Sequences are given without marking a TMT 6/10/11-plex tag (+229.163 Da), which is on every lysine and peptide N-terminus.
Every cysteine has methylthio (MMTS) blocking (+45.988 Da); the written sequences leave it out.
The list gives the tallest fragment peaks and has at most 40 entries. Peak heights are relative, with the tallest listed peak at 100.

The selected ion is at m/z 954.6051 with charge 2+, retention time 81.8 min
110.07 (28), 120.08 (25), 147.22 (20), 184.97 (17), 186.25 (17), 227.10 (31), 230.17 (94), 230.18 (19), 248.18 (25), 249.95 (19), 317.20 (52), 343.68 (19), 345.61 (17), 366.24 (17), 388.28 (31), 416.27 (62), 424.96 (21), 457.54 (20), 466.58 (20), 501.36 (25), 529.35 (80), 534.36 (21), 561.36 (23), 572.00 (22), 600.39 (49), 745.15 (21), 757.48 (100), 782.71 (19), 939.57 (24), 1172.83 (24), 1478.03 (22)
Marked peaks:
ion	m/z
y3 +GQK	561.36
y5 +PV	757.48
b1 +S	317.20
b2 +V	416.27
b3 +I	529.35
b4 +A	600.39
b7 +PEL	939.57
a2	388.28
a3	501.36
int(PE)	227.10
tag ion	230.17
Interpretation: SVIAPELVIPVGQK
Assignment confidence: 0.99
Elemental formula: C83[13C]8H156N18[15N]2O23 | Precursor mass error: +5.0 ppm | Share of listed intensity explained: 58% | Protein's organism: Oryctolagus cuniculus

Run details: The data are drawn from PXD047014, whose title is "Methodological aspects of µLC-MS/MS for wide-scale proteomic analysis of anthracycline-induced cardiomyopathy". Taxon: Oryctolagus cuniculus. Conditions of this sample: strain: New Zealand White; material: left ventricular myocardium; tmt channels: daunorubicin-treated and saline control, 3 animals each. enzyme=trypsin. Data were collected with HCD fragmentation on Q Exactive.